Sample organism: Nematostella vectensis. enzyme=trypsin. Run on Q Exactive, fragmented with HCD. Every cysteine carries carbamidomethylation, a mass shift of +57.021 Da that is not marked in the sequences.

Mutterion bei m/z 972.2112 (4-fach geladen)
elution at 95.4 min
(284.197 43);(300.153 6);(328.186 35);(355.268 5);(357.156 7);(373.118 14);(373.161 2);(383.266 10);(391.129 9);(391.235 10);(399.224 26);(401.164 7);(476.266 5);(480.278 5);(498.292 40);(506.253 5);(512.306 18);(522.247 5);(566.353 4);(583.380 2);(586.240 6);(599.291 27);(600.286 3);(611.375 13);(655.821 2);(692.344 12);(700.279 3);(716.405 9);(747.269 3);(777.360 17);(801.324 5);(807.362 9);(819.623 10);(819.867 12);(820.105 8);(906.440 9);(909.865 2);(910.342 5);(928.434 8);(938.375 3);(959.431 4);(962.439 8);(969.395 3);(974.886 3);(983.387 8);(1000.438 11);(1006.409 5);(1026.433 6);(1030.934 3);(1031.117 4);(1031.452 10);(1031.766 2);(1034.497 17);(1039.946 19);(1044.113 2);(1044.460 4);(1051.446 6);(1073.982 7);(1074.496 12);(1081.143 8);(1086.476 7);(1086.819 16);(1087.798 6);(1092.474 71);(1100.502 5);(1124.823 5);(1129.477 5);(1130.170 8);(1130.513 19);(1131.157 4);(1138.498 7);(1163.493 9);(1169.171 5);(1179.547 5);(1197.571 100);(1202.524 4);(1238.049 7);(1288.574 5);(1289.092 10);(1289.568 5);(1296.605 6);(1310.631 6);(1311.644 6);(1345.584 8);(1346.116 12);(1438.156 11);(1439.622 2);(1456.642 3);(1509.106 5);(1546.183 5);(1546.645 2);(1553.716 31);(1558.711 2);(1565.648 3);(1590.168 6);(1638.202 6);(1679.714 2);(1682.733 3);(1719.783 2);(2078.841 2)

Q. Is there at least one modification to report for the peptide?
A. No, nothing to report.

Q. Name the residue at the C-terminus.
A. Lysine, i.e. K.

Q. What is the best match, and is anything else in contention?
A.
1. AVIVDLPSSEGQNTAQEFGSHCTFIPGHVDSESEIK (prob. 0.99)

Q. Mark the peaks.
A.
b3	284.197
a4	355.268
b4	383.266
internal-PSSE	401.164
y4	476.266
b5-H2O	480.278
b5	498.292
y9++	522.247
internal-PSSEGQ	586.240
y11++	599.291
b6	611.375
y12++	655.821
y6	692.344
y7	807.362
y8	906.440
y16++	928.434
y18++	1000.438
y28+++	1031.117
y28+++ isotope	1031.452
y19++	1073.982
y30+++	1092.474
y10	1100.502
y31+++	1130.170
y31+++ isotope	1130.513
y20++	1138.498
y11-H2O	1179.547
y11	1197.571
y21++	1202.524
y22++	1238.049
b24++	1288.574
b13	1310.631
b13 isotope	1311.644
y24++	1345.584
y26++	1438.156
y28++	1546.183
y30++	1638.202

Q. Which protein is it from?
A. Uncharacterized protein (NEMVEDRAFT_v1g163219, A7RVM1), residues 32 to 67.

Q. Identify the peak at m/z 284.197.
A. For m/z 284.197, the assignment is b3: the first 3 residues (AVI), charge 1+.

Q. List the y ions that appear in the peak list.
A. y4, y6, y7, y8, y9, y10, y11, y12, y16, y18, y19, y20, y21, y22, y24, y26, y28, y30 and y31.